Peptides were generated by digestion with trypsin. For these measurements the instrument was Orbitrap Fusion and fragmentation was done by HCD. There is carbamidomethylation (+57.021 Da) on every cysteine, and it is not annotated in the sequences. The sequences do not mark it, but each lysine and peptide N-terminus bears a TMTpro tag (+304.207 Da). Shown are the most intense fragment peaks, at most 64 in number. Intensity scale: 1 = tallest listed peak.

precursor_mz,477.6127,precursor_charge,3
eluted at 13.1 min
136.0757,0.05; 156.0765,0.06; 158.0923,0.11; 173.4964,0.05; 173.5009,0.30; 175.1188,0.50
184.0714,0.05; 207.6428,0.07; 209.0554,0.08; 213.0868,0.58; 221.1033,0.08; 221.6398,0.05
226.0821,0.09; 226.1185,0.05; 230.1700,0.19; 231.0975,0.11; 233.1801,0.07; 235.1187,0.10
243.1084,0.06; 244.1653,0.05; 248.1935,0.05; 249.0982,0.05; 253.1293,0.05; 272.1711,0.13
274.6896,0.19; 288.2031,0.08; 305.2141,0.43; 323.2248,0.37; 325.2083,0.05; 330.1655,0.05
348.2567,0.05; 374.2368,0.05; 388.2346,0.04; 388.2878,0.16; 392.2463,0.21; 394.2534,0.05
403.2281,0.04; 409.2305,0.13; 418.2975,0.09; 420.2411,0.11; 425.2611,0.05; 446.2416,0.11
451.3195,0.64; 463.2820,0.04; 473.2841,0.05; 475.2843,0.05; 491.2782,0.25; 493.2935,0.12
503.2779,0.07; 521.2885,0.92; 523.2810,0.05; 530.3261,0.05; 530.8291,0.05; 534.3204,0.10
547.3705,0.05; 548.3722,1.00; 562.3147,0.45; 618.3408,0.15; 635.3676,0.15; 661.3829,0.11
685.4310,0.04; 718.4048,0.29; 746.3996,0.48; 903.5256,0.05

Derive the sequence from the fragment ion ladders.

The 3+ precursor ion, m/z 477.6127, has neutral mass 1429.816 Da.

y series, read from the C-terminus, beginning at water plus a proton (19.018):
y1 451.3195: +432.3017 = K(+304.21)
y2 548.3722: +97.0527 = P
y3 685.4310: +137.0588 = H
Remaining mass between the last y ion and MH+: 745.39 = unidentified residues

b series read N-terminus first; origin at a proton (1.007):
b1 392.2463: +391.2390 = S with the terminal +304.21
b2 521.2885: +129.0422 = E
b3 618.3408: +97.0523 = P
b4 746.3996: +128.0588 = Q
The whole peptide (MH+ - H2O) lies 666.41 above the last b ion, matching unidentified residues

The peptide in the match is SEPQHPK, at 1429.817 Da by calculation.

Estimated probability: 0.99
Interpreted peaks:
274.6896	y2++
305.2141	whole tag
392.2463	b1
451.3195	y1
493.2935	a2
503.2779	b2-H2O
521.2885	b2
548.3722	y2
618.3408	b3
685.4310	y3
718.4048	a4
746.3996	b4